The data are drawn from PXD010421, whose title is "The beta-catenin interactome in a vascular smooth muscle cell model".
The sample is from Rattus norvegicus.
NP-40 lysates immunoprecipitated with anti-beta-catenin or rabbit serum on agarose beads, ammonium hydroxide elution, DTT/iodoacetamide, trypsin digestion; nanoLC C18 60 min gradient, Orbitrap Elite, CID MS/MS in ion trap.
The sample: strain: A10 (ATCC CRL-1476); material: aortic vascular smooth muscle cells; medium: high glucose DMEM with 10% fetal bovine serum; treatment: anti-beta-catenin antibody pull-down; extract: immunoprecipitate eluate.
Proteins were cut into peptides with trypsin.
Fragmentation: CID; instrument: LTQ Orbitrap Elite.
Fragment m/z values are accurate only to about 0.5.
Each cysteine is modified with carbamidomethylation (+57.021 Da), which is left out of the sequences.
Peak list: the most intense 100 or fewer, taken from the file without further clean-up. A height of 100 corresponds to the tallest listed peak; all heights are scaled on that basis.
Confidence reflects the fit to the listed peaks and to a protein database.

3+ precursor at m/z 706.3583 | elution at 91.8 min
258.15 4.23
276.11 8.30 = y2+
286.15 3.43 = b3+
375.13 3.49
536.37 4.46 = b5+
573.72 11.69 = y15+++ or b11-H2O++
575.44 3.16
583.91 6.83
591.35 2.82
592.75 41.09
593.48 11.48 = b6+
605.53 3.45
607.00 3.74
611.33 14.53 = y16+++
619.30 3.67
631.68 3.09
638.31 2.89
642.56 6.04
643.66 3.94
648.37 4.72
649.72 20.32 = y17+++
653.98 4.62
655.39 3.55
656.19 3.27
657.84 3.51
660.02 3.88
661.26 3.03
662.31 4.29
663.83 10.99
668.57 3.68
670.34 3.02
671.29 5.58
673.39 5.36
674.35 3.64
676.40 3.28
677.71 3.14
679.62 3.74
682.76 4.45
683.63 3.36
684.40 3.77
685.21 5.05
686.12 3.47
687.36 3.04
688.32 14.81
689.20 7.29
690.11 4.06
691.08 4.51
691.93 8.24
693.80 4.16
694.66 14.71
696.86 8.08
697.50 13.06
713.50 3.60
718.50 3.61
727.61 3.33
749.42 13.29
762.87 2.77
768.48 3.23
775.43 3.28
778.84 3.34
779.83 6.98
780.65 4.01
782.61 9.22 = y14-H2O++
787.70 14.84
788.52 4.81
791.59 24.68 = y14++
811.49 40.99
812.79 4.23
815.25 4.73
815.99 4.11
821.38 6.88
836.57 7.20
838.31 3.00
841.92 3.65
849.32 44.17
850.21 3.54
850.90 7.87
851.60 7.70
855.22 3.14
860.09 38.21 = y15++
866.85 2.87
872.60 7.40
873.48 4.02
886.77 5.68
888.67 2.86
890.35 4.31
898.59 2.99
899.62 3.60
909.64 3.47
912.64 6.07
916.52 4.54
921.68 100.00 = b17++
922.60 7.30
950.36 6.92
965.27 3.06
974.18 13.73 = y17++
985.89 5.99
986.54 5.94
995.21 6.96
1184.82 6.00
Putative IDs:
1) GIDIHGVPYVINVTLPDEK and a calcium ion in place of two protons (+37.947 Da), position not fixed by the fragments 90%
Source protein: ATP-dependent RNA helicase DDX1 (Ddx1, Q641Y8)
Protein positions: 578-596